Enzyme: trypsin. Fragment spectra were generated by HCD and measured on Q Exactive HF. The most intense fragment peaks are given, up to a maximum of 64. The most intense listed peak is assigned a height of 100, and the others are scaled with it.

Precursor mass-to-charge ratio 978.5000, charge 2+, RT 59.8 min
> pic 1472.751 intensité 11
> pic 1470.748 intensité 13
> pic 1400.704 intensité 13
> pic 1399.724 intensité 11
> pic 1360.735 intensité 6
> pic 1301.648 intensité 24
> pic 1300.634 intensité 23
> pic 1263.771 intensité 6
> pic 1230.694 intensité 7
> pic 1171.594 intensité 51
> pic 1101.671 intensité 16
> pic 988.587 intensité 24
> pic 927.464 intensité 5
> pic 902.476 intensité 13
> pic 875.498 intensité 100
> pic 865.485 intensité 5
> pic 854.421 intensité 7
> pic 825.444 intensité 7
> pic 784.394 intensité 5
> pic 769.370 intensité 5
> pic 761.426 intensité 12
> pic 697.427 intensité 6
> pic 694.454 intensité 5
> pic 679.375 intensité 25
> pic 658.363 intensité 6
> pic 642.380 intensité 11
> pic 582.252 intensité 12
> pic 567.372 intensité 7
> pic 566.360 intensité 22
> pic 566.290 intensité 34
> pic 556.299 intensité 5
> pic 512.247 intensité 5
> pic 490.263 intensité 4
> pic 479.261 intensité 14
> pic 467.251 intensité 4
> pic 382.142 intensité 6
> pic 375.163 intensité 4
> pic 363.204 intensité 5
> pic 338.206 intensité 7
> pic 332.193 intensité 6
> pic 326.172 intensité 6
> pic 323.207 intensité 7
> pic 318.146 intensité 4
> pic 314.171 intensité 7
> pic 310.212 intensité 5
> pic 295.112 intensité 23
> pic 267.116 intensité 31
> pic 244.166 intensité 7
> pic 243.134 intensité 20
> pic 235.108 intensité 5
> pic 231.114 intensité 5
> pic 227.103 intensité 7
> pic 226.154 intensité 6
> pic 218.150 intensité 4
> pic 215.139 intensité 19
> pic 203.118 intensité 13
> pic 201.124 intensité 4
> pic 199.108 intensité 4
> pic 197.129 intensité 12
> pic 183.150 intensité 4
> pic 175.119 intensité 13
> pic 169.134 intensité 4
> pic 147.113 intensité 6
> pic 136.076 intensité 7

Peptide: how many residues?
A total of 17 residues.

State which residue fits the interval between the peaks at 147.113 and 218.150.
Here the gap is 71.037, a match for alanine (A) with its residue mass of 71.037.

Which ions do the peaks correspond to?
y1 +K 147.113
y2 +A 218.150
y3 +N 332.193
y4 +F 479.261
y5 +S 566.290
y6 +I 679.375
y8 +PV 875.498
y9 +L 988.587
y10 +L 1101.671
y11 +E 1230.694
b2 +M[Oxidation]F 295.112
b3 +S 382.142
y2-17 201.124
y7-17 761.426
b2-64 231.114
b3-64 318.146
a2 267.116
internal PV-28 169.134
internal PV 197.129
internal EL-28 215.139
internal FS 235.108
internal EL 243.134
internal LPV 310.212

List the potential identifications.
1. M[Oxidation]FSNTEELLPVISFNAK - very likely

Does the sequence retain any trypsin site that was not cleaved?
There are none.

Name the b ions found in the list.
b2 and b3.

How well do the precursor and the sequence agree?
Taking 978.4928 as the calculated m/z, the error equals +7.4 ppm.

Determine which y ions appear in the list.
y1, y2, y3, y4, y5, y6, y8, y9, y10 and y11.